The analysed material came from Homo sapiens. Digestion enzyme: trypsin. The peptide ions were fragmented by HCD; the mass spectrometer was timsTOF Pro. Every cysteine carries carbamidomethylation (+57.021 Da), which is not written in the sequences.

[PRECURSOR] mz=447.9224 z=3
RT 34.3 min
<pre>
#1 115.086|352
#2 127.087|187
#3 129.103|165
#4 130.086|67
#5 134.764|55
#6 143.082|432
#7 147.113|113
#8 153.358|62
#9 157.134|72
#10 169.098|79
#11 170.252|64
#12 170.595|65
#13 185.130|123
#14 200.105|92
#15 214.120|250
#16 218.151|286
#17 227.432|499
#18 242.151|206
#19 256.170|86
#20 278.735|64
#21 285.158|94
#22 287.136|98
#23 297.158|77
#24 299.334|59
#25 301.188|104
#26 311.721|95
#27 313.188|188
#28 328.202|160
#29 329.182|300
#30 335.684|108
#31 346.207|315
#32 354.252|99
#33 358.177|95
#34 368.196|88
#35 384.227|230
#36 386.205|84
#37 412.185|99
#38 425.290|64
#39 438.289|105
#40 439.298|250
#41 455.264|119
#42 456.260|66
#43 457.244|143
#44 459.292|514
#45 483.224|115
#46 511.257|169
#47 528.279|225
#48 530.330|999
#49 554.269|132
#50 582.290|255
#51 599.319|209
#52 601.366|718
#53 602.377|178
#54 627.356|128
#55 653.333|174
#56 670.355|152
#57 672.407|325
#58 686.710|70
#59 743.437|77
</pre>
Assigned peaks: 147.113 is y1 | 218.151 is y2 | 346.207 is y3 | 459.292 is y4 | 530.330 is y5 | 601.366 is y6 | 301.188 is y6 2+ | 672.407 is y7 | 743.437 is y8 | 386.205 is b3 | 457.244 is b4 | 528.279 is b5 | 599.319 is b6 | 670.355 is b7 | 335.684 is b7 2+ | 129.103 is y1-H2O | 130.086 is y1-NH3 | 328.202 is y3-H2O | 329.182 is y3-NH3 | 368.196 is b3-H2O | 511.257 is b5-NH3 | 582.290 is b6-NH3 | 653.333 is b7-NH3 | 115.086 is internal AA-CO | 143.082 is internal AA | 157.134 is internal AL-CO | 185.130 is internal AL | 200.105 is internal QA | 214.120 is internal AAA | 242.151 is internal LQ | 285.158 is internal AAAA | 287.136 is internal DK[+43.0058] | 313.188 is internal ALQ | 384.227 is internal AALQ
Leading candidate: VDK[+43.0058]AAAAAAALQAK
ID confidence: 80%
Alternative assignments: [+43.0058]-VDKAAAAAAALQAK [10%]
Taxon: Homo sapiens | Neutral mass: 1340.745 Da